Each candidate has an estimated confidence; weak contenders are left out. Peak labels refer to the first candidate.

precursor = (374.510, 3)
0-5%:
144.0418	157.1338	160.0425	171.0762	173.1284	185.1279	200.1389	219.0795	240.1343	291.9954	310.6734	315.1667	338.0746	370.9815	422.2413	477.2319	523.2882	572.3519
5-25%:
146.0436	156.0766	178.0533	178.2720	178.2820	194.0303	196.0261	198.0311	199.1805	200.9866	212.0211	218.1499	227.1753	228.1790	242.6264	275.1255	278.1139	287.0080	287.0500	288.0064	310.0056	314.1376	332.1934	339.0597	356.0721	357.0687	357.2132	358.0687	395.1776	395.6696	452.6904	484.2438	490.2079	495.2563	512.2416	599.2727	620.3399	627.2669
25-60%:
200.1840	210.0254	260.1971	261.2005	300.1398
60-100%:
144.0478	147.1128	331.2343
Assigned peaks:
147.1128	y1 +K
218.1499	y2 +A
332.1934	y3 +N
495.2563	y4 +Y
490.2079	b4
627.2669	b5 +H
314.1376	b5²⁺
395.6696	b6²⁺ +Y
452.6904	b7²⁺ +N
200.1389	y2-H2O
315.1667	y3-NH3
219.0795	a2
599.2727	a5
512.2416	internal-MRSH
Peptide matches:
- DMRSHYNAK: firm
Matched intensity: 25% | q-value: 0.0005

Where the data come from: The study covers Homo sapiens and Mus musculus. Sample conditions: genotype: JMJD5 wild type. The digestion used trypsin. Acquisition: HCD on Orbitrap Fusion Lumos.